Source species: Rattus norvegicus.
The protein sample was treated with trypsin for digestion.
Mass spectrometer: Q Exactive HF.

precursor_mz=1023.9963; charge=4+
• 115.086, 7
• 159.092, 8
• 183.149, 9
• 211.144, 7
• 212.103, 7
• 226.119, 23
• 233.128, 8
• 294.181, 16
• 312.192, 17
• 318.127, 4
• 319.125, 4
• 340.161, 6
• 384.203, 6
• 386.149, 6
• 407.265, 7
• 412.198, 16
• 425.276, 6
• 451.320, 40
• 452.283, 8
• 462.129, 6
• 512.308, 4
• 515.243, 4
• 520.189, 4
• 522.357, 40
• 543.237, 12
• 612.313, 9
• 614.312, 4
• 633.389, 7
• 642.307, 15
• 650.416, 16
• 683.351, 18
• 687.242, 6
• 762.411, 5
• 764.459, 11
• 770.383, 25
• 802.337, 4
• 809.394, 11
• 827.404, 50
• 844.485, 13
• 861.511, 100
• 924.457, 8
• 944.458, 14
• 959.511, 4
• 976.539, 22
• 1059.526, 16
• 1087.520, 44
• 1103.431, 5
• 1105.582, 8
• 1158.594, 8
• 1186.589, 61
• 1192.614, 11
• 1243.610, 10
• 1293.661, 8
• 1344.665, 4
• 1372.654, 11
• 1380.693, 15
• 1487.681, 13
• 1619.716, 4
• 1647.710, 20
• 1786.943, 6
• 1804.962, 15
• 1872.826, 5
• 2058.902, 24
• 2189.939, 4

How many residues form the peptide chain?
The peptide is 31 residues long.

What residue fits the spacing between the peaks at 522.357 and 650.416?
The gap equals 128.059 and corresponds to glutamine (Q), which has a residue mass of 128.059.

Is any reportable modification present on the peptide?
Yes, this peptide has a TMTpro tag on the N-terminus, carbamidomethylation on C2, carbamidomethylation on C12 and a TMTpro tag on K31.

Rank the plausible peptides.
(tmtpro)-FC(cam)ASGPYVGEDC(cam)PQWMVPITISTSEDPNQAK(tmtpro)
Certainty: 99%

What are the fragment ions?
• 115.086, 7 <unassigned>
• 159.092, 8 <W immonium>
• 183.149, 9 <internal PI-CO>
• 211.144, 7 <internal PI>
• 212.103, 7 <internal PN>
• 226.119, 23 <internal PQ>
• 233.128, 8 <unassigned>
• 294.181, 16 <internal PIT-H2O>
• 312.192, 17 <internal PIT>
• 318.127, 4 <internal WM>
• 319.125, 4 <unassigned>
• 340.161, 6 <internal PNQ>
• 384.203, 6 <unassigned>
• 386.149, 6 <internal C(cam)PQ>
• 407.265, 7 <unassigned>
• 412.198, 16 <internal PQW>
• 425.276, 6 <internal PITI>
• 451.320, 40 <y1>
• 452.283, 8 <b1>
• 462.129, 6 <internal GEDC(cam)>
• 512.308, 4 <internal PITIS>
• 515.243, 4 <unassigned>
• 520.189, 4 <unassigned>
• 522.357, 40 <y2>
• 543.237, 12 <internal PQWM>
• 612.313, 9 <b2>
• 614.312, 4 <unassigned>
• 633.389, 7 <y3-NH3>
• 642.307, 15 <internal PQWMV>
• 650.416, 16 <y3>
• 683.351, 18 <b3>
• 687.242, 6 <unassigned>
• 762.411, 5 <unassigned>
• 764.459, 11 <y4>
• 770.383, 25 <b4>
• 802.337, 4 <unassigned>
• 809.394, 11 <b5-H2O>
• 827.404, 50 <b5>
• 844.485, 13 <y5-NH3>
• 861.511, 100 <y5>
• 924.457, 8 <b6>
• 944.458, 14 <unassigned>
• 959.511, 4 <y6-NH3>
• 976.539, 22 <y6>
• 1059.526, 16 <a7>
• 1087.520, 44 <b7>
• 1103.431, 5 <unassigned>
• 1105.582, 8 <y7>
• 1158.594, 8 <a8>
• 1186.589, 61 <b8>
• 1192.614, 11 <y8>
• 1243.610, 10 <b9>
• 1293.661, 8 <y9>
• 1344.665, 4 <a10>
• 1372.654, 11 <b10>
• 1380.693, 15 <y10>
• 1487.681, 13 <b11>
• 1619.716, 4 <a12>
• 1647.710, 20 <b12>
• 1786.943, 6 <y14-H2O>
• 1804.962, 15 <y14>
• 1872.826, 5 <b14>
• 2058.902, 24 <b15>
• 2189.939, 4 <b16>